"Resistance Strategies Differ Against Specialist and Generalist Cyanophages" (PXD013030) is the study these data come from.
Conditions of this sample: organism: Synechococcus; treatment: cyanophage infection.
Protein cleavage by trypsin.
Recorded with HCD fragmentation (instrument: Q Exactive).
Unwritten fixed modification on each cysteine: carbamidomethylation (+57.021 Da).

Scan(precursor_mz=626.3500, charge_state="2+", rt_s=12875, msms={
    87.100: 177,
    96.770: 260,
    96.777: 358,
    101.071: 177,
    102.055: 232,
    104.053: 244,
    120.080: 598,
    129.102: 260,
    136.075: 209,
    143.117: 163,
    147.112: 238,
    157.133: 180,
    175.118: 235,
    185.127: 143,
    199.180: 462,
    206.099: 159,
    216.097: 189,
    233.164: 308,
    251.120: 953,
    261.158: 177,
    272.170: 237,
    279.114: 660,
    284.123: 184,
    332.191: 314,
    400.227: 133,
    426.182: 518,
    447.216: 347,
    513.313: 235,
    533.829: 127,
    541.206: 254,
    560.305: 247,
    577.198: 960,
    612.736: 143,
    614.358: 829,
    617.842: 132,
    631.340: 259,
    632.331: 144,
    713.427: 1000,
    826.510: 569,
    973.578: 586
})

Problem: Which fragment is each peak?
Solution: Q immonium = 101.071, M immonium = 104.053, F immonium = 120.080, y1 = 175.118, internal FL-28 = 233.164, a2 = 251.120, internal FL = 261.158, y2 = 272.170, b2 = 279.114, y3 = 400.227, b3 = 426.182, y4 = 513.313, y5 = 614.358, y6 = 713.427, y7 = 826.510, y8 = 973.578

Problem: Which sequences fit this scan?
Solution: MFFLVTLQPR
Match probability: 99%

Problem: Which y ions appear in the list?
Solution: y1, y2, y3, y4, y5, y6, y7 and y8.